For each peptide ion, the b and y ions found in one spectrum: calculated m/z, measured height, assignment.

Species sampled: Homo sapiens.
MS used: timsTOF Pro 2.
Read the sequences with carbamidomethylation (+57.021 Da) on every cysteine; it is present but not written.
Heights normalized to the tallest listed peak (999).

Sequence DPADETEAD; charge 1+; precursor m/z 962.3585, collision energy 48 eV
* 213.087 -> 132 b2,
* 284.124 -> 157 b3,
* 334.124 -> 345 y3,
* 399.151 -> 411 b4,
* 435.172 -> 206 y4,
* 528.194 -> 531 b5,
* 564.215 -> 174 y5,
* 629.241 -> 823 b6,
* 679.242 -> 191 y6,
* 750.279 -> 215 y7,
* 758.284 -> 470 b7,
* 829.321 -> 999 b8,
* 847.332 -> 64 y8

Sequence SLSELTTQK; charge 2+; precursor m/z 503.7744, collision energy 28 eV
* 275.171 -> 93 y2,
* 288.155 -> 25 b3,
* 376.219 -> 46 y3,
* 417.198 -> 101 b4,
* 477.267 -> 210 y4,
* 590.351 -> 209 y5,
* 631.330 -> 49 b6,
* 719.393 -> 215 y6,
* 806.425 -> 999 y7,
* 919.509 -> 30 y8

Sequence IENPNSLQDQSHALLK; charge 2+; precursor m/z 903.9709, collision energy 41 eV
* 260.197 -> 542 y2,
* 357.177 -> 715 b3,
* 373.281 -> 777 y3,
* 444.318 -> 740 y4,
* 454.230 -> 654 b4,
* 568.273 -> 999 b5,
* 581.377 -> 518 y5,
* 655.305 -> 900 b6,
* 668.409 -> 481 y6,
* 768.389 -> 801 b7,
* 796.468 -> 691 y7,
* 896.447 -> 950 b8,
* 911.495 -> 481 y8,
* 1011.474 -> 123 b9,
* 1039.553 -> 641 y9,
* 1152.637 -> 123 y10,
* 1239.669 -> 284 y11,
* 1353.712 -> 407 y12,
* 1450.765 -> 469 y13

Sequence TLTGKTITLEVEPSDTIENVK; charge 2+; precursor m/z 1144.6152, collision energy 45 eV
* 501.303 -> 867 b5,
* 602.351 -> 588 y5,
* 715.435 -> 999 b7,
* 816.483 -> 970 b8,
* 929.567 -> 176 b9,
* 1002.510 -> 382 y9,
* 1058.609 -> 147 b10,
* 1131.553 -> 338 y10,
* 1157.678 -> 411 b11

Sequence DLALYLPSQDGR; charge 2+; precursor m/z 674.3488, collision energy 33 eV
* 229.118 -> 560 b2,
* 300.155 -> 681 b3,
* 413.239 -> 469 b4,
* 576.303 -> 560 b5,
* 659.311 -> 999 y6,
* 689.387 -> 242 b6,
* 772.395 -> 166 y7,
* 786.440 -> 348 b7,
* 935.458 -> 174 y8,
* 1048.542 -> 151 y9,
* 1119.579 -> 295 y10

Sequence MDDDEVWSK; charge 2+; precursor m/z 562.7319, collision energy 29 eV
* 362.102 -> 999 b3,
* 420.224 -> 931 y3,
* 606.171 -> 684 b5,
* 648.335 -> 424 y5,
* 763.362 -> 137 y6,
* 878.389 -> 342 y7,
* 891.319 -> 329 b7,
* 993.416 -> 958 y8

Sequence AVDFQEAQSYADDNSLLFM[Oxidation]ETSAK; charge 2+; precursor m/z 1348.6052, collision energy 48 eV
* 535.272 -> 289 y5,
* 561.267 -> 394 b5,
* 682.308 -> 999 y6,
* 690.309 -> 855 b6,
* 761.346 -> 802 b7,
* 829.376 -> 381 y7,
* 889.405 -> 513 b8,
* 942.460 -> 697 y8,
* 976.437 -> 145 b9,
* 1139.500 -> 329 b10,
* 1142.576 -> 710 y10,
* 1210.537 -> 394 b11,
* 1371.646 -> 158 y12,
* 1557.710 -> 315 y14

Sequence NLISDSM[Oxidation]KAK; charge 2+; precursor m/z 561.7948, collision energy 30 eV
* 228.134 -> 488 b2,
* 341.218 -> 544 b3,
* 543.277 -> 379 b5,
* 782.371 -> 590 y7,
* 895.455 -> 999 y8,
* 905.440 -> 41 b8,
* 976.477 -> 176 b9

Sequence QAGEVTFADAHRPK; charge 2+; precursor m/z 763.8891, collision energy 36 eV
* 244.166 -> 714 y2,
* 386.167 -> 999 b4,
* 485.235 -> 511 b5,
* 537.326 -> 416 y4,
* 608.363 -> 595 y5,
* 723.390 -> 285 y6,
* 794.427 -> 606 y7,
* 919.416 -> 274 b9,
* 941.495 -> 738 y8,
* 990.453 -> 476 b10,
* 1042.543 -> 547 y9,
* 1327.675 -> 642 y12